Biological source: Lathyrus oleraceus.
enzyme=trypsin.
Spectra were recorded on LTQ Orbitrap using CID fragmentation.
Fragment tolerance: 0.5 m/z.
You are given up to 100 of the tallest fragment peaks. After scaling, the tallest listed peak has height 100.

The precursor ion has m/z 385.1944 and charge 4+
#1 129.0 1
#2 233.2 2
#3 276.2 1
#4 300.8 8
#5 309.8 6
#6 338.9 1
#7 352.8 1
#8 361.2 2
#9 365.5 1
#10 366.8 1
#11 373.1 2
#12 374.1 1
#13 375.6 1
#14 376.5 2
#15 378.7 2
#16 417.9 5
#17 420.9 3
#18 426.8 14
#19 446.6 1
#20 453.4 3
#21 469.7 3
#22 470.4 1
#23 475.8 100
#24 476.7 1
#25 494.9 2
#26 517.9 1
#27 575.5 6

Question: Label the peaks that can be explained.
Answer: y5-H2O^2 300.8 | y5^2 309.8 | y7^2 417.9 | y11^3 426.8 | y8^2 453.4 | y12^3 475.8 | y10^2 575.5

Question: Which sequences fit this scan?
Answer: IFKDEASEEKGER
ID confidence: 99%